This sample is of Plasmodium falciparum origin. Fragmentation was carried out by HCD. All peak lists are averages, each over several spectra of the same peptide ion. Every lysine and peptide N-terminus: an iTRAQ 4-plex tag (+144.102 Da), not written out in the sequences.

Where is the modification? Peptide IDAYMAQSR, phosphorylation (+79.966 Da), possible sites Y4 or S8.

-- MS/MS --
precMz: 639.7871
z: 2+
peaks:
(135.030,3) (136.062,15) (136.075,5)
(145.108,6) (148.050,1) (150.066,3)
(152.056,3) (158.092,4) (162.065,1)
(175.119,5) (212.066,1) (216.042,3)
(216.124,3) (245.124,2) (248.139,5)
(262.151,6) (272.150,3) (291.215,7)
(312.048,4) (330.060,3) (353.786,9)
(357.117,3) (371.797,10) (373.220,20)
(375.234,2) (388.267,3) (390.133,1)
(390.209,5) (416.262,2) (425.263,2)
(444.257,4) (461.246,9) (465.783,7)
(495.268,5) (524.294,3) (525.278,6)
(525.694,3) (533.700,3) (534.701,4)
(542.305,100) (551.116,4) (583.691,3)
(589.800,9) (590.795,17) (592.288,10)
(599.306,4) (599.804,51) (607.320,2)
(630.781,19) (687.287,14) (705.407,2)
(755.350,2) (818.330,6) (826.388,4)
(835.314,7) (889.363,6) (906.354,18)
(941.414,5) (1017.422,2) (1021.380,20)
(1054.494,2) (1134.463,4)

The modification lies on Y4, hence IDAY[Phospho]MAQSR. Y4 accounts for y4+ at 461.246, y5+ at 592.288 and b4+ at 687.287, which S8 cannot do.

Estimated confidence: near certain
Peak identities: [(136.08, "immonium Y"), (145.11, "tag ion"), (158.09, "y1-NH3+"), (175.12, "y1+"), (216.04, "immonium Y(ph)"), (245.12, "y2-NH3+"), (262.15, "y2+"), (373.22, "b2+"), (390.21, "y3+"), (416.26, "a3+"), (444.26, "b3+"), (461.25, "y4+"), (590.80, "precursor-H3PO4++"), (592.29, "y5+"), (630.78, "precursor-H2O++"), (687.29, "b4+"), (818.33, "b5+"), (835.31, "y6+"), (889.36, "b6+"), (906.35, "y7+"), (1017.42, "b7+"), (1021.38, "y8+")]